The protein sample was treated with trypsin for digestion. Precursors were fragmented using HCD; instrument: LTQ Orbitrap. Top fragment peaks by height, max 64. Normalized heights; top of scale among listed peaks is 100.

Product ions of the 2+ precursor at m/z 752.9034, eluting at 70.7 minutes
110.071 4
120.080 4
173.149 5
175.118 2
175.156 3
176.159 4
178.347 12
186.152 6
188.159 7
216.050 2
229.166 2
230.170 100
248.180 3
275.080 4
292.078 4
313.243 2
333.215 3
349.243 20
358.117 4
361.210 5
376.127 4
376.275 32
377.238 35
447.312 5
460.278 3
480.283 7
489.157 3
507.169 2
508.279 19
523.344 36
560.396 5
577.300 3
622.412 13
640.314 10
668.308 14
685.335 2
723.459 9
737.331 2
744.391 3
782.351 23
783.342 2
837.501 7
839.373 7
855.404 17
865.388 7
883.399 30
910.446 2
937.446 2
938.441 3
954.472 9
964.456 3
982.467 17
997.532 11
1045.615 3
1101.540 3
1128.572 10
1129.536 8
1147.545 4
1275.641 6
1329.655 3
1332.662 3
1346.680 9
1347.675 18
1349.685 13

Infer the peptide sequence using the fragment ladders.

Precursor m/z 752.9034 at 2+ works out to 1503.792 Da neutral mass.

The y ions, taken from the C-terminus, build up from water plus a proton (19.018):
y1 376.275: +357.257 = K(+229.16)
y2 523.344: +147.069 = F
y3 622.412: +99.068 = V
y4 723.459: +101.047 = T
y5 837.501: +114.042 = N
y6 997.532: +160.031 = C(+57.02)
y7 1128.572: +131.040 = M
Subtract the last y ion from the whole peptide (MH+): 376.23 = F with the terminal +229.16

b series (read from the N-terminus; start 1.007, a proton):
b1 377.238: +376.231 = F with the terminal +229.16
b2 508.279: +131.041 = M
b3 668.308: +160.029 = C(+57.02)
b4 782.351: +114.043 = N
b5 883.399: +101.048 = T
b6 982.467: +99.068 = V
b7 1129.536: +147.069 = F
From the final b ion to the full peptide (MH+, water subtracted): 357.25 = K(+229.16)

Result: [TMT6plex]-FMC[Carbamidomethyl]NTVFK[TMT6plex], 1503.798 Da (calculated).

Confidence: confident, 99%
Peak labels: 376.275 [y_1 +K[TMT6plex]], 523.344 [y_2 +F], 622.412 [y_3 +V], 723.459 [y_4 +T], 837.501 [y_5 +N], 997.532 [y_6 +C[Carbamidomethyl]], 1128.572 [y_7 +M], 377.238 [b_1 +[TMT6plex]-F], 508.279 [b_2 +M], 668.308 [b_3 +C[Carbamidomethyl]], 782.351 [b_4 +N], 883.399 [b_5 +T], 982.467 [b_6 +V], 1129.536 [b_7 +F], 865.388 [b_5-H2O], 964.456 [b_6-H2O], 349.243 [a_1], 480.283 [a_2], 640.314 [a_3], 855.404 [a_5], 954.472 [a_6], 1101.540 [a_7], 744.391 [precursor-NH3²⁺], 275.080 [internal-C[Carbamidomethyl]N], 292.078 [internal-MC[Carbamidomethyl]], 358.117 [internal-C[Carbamidomethyl]NT-H2O], 376.127 [internal-C[Carbamidomethyl]NT], 507.169 [internal-MC[Carbamidomethyl]NT], 120.080 [immonium F], 230.170 [intact tag]